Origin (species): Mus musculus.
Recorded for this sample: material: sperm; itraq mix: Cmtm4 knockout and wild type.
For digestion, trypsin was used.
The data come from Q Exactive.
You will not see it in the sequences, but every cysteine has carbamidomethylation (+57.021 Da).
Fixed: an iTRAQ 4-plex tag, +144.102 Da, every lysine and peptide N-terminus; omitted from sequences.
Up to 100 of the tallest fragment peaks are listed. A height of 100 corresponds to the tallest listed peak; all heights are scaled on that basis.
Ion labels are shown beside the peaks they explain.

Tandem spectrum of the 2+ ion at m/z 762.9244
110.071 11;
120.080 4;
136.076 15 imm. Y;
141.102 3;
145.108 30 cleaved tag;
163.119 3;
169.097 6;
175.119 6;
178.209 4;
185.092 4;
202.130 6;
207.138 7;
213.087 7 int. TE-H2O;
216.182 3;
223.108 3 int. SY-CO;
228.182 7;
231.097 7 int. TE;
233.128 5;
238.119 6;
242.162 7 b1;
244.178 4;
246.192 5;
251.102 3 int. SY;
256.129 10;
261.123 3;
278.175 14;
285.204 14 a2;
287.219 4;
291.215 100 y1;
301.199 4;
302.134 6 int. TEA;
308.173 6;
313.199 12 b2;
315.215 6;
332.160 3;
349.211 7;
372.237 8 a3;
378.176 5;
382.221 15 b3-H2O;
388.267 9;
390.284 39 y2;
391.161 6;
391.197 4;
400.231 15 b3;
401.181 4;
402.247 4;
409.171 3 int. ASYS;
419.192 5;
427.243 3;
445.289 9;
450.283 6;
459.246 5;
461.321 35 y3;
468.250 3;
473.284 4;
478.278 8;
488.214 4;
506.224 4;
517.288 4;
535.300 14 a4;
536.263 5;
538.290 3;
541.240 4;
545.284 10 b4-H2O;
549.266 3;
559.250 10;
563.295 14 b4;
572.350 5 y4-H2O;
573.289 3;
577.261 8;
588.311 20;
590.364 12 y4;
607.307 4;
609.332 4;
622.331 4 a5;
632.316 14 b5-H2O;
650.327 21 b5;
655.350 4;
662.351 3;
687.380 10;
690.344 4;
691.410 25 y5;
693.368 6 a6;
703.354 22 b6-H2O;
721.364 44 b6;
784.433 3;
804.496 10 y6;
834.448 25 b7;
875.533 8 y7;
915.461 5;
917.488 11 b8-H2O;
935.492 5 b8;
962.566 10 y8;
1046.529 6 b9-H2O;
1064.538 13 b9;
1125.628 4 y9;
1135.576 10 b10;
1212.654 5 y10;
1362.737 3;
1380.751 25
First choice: PASYSAITEAVK (confidence 99%)
Explained intensity: 64%; Cleavages seen: 11 of 11; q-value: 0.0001; Protein: Glyceraldehyde-3-phosphate dehydrogenase, testis-specific (Gapdhs, Q64467); Position in protein: 356-367; Order not fixed by the main ion series: none